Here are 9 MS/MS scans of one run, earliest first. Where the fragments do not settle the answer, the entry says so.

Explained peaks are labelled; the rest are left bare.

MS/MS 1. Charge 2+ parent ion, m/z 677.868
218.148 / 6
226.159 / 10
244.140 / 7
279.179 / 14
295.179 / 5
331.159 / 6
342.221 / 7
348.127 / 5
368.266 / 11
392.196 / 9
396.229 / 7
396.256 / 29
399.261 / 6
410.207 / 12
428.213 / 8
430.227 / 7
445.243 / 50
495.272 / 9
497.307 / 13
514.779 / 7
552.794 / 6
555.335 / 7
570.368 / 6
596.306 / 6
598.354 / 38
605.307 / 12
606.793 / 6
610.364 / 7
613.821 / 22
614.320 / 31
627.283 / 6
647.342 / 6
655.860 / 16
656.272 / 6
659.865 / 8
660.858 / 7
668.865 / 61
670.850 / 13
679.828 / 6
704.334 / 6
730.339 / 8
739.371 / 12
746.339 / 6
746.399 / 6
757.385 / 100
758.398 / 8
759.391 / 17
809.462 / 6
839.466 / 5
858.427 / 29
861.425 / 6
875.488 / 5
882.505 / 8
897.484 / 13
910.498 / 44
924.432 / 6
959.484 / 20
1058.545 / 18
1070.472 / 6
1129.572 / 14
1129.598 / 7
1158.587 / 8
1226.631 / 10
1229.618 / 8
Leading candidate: unassigned

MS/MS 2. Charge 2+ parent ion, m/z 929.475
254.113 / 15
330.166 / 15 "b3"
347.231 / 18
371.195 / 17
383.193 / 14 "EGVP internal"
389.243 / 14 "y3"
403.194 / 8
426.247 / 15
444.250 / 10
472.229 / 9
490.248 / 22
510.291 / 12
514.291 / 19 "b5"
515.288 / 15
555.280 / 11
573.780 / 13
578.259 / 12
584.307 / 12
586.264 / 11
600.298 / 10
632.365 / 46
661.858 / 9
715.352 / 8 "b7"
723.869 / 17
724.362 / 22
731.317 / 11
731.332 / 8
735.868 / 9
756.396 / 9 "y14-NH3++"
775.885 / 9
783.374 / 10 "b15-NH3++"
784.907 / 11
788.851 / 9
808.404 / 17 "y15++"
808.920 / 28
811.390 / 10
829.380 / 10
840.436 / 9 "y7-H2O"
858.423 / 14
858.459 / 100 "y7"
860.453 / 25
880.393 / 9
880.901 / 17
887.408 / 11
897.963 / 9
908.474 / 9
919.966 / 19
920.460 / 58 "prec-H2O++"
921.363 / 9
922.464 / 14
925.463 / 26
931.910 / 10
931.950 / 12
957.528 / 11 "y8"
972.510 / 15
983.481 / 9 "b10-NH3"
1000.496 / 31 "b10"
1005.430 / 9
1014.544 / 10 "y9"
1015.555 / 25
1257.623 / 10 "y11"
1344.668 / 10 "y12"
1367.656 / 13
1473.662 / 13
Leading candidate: IESLASNEGVPKT[Formyl]DIEK
Est. probability: 0.65
Next best: IESLASNEGVPK[Formyl]TDIEK 0.25

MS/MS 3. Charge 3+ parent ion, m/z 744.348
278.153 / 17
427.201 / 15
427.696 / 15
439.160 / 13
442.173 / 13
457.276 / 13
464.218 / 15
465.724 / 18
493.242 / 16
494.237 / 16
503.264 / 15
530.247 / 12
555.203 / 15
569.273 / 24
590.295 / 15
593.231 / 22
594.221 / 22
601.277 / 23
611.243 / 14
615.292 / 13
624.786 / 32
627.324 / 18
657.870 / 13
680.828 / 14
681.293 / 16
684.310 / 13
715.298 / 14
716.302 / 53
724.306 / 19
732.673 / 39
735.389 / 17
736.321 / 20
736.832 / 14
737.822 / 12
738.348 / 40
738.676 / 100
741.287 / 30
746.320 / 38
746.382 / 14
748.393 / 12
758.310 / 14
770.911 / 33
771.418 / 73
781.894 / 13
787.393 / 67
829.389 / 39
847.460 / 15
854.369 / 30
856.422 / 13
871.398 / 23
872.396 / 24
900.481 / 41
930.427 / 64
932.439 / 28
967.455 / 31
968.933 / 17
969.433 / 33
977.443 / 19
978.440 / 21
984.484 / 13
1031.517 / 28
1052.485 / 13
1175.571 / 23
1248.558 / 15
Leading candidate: unidentified

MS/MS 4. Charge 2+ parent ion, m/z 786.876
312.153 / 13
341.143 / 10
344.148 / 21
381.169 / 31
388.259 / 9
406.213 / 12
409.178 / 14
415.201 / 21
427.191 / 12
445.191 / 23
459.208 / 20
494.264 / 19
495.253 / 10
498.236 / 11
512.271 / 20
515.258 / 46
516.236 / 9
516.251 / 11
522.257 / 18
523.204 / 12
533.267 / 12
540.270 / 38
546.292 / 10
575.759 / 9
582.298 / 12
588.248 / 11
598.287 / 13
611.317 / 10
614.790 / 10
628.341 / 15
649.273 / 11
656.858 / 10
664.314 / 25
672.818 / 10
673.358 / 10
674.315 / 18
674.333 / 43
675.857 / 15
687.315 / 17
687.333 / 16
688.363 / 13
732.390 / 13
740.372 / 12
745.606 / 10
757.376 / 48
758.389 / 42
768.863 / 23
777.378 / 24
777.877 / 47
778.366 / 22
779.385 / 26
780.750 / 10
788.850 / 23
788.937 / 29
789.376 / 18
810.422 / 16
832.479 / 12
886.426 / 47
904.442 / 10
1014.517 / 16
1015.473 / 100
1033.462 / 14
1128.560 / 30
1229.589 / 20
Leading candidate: unassigned

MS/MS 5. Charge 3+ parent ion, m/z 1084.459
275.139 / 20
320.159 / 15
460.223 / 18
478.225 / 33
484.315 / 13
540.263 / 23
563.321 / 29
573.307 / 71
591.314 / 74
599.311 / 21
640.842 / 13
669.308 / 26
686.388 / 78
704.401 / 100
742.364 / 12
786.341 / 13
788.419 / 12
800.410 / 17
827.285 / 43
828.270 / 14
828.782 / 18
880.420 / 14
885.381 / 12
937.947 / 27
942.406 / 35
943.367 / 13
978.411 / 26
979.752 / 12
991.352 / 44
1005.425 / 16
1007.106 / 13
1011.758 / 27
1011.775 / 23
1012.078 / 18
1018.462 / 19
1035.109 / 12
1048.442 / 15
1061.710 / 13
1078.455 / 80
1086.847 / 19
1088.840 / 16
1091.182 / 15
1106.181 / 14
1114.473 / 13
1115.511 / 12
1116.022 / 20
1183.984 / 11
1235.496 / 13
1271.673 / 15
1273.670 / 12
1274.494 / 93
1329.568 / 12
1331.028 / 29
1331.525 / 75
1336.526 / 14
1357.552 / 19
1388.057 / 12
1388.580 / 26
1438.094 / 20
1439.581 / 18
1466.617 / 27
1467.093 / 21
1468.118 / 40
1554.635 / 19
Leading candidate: no confident match

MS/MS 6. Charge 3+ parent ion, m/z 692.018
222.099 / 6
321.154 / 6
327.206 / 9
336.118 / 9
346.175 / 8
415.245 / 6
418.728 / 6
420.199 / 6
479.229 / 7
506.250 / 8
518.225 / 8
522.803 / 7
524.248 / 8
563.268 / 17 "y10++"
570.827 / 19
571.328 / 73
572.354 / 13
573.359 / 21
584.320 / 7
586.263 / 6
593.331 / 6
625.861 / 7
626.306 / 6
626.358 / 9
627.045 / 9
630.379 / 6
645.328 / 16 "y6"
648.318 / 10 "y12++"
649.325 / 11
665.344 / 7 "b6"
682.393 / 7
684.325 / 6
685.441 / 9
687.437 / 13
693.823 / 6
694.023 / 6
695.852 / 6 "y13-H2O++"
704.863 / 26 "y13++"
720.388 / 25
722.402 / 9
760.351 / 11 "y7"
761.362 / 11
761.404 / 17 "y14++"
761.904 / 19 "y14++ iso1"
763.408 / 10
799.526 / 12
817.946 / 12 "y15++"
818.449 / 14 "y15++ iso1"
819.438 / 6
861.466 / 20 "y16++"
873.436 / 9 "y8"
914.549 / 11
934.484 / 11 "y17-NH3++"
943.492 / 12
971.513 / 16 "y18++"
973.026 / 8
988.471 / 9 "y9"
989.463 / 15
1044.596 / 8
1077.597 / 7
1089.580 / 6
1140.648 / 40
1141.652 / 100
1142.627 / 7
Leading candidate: MGYSLLIGIHDLDQGGVER at M+1
Est. probability: 0.99
Molecular formula: C90H145N25O29S; Share of listed intensity explained: 26%

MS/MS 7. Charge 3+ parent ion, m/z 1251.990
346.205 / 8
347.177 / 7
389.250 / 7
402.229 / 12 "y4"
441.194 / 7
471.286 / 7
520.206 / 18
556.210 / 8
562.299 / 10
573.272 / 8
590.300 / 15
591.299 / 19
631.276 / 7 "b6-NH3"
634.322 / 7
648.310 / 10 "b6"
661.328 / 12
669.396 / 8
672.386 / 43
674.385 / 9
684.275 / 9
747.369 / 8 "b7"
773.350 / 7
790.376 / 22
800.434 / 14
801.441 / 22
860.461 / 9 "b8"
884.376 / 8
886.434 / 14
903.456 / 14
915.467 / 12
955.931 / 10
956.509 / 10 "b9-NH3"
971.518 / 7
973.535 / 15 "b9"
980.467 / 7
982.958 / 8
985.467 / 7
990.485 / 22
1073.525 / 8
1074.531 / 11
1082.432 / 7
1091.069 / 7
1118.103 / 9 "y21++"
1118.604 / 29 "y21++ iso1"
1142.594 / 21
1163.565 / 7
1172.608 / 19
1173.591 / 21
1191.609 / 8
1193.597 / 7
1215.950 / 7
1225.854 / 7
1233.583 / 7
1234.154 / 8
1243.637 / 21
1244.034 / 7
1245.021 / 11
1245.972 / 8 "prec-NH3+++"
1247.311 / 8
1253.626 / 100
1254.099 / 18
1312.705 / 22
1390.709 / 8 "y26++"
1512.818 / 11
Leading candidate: VNDTAFVIIIDMADPNNPIKRPITADSAIMNPASK at M+1
Est. probability: 0.60

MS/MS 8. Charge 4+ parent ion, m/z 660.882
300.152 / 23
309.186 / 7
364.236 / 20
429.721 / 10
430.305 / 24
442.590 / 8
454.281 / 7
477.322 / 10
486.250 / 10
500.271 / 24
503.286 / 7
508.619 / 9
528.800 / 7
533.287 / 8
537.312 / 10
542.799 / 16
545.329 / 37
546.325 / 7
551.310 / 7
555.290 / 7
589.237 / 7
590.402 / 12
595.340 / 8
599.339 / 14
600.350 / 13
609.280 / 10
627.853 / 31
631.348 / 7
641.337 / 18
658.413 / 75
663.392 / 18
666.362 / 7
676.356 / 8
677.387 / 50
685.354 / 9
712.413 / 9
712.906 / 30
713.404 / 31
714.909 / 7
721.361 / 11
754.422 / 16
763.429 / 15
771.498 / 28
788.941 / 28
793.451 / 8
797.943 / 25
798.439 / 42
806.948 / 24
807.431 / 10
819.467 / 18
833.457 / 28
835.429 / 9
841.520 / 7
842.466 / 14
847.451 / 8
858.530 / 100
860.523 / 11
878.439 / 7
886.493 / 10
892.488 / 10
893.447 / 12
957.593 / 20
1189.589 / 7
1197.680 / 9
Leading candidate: not identified

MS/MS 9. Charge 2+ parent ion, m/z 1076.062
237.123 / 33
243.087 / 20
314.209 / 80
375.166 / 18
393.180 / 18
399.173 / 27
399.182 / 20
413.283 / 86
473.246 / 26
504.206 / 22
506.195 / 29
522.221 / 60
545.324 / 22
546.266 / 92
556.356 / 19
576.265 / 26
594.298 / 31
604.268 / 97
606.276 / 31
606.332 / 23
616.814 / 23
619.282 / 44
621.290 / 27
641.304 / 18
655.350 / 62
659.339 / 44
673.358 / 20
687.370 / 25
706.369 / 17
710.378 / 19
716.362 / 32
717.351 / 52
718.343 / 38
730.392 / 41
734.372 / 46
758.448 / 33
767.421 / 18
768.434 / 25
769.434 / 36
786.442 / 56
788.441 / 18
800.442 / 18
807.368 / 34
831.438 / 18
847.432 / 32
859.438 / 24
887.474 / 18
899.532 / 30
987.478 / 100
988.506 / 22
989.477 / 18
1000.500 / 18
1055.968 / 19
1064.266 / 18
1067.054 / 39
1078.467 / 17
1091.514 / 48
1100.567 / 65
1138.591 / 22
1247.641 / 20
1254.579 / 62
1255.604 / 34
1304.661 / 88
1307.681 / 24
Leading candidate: no peptide assigned

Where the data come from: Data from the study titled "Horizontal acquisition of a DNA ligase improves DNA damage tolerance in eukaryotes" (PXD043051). Species sampled: Adineta vaga. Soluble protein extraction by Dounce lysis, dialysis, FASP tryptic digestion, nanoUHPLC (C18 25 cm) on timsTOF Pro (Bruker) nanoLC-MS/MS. Conditions of this sample: material: whole animal soluble protein extract. Proteolytic enzyme: trypsin. Acquisition was done on timsTOF Pro.